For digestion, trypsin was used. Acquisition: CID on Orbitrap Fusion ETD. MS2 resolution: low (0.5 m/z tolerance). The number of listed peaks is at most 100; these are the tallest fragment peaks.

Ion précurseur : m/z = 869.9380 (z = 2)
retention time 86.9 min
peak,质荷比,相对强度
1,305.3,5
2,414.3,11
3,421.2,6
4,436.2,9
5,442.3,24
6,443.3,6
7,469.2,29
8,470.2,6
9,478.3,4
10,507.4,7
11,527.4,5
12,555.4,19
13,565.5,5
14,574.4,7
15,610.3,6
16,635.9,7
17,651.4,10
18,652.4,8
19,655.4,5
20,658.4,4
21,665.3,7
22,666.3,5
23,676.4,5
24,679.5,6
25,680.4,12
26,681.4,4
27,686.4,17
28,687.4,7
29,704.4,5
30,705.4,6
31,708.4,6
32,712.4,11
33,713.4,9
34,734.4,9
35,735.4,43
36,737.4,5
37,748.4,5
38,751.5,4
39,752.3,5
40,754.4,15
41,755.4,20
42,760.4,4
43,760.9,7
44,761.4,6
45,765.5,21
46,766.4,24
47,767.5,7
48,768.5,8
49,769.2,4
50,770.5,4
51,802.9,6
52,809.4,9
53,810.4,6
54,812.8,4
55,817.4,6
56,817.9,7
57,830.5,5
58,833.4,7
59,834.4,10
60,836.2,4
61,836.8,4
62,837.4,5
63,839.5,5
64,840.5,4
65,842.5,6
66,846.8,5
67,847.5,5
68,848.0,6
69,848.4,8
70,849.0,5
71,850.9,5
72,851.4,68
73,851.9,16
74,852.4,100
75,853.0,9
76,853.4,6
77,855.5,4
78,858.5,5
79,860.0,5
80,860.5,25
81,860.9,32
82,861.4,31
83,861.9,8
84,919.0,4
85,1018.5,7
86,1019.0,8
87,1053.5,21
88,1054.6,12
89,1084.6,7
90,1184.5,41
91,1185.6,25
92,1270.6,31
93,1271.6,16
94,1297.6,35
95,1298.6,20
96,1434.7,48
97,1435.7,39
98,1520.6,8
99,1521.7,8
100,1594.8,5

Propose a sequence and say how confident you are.
1. [iTRAQ8plex]-HIMGQNVADYMR (0.99)

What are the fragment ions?
y3 = 469.2 | y5 = 655.4 | y6 = 754.4 | y9 = 1053.5 | y10 = 1184.5 | y11 = 1297.6 | b1 = 442.3 | b2 = 555.4 | b3 = 686.4 | b7 = 1084.6 | b9 = 1270.6 | y6-NH3 = 737.4 | y7-NH3 = 851.4 | a1 = 414.3 | a3 = 658.4 | precursor-H2O^2+ = 860.9 | b1 M+1 = 443.3 | y3 M+1 = 470.2 | b3 M+1 = 687.4 | y9 M+1 = 1054.6 | y10 M+1 = 1185.6 | b9 M+1 = 1271.6 | y11 M+1 = 1298.6

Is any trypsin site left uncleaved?
The peptide contains none.

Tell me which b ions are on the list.
b1, b2, b3, b7 and b9.

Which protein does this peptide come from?
Large ribosomal subunit protein uL18 (RPL5, P46777), residues 198 to 209.

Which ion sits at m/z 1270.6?
That's b9 at m/z 1270.6, in other words the first 9 residues (HIMGQNVAD), charge 1+.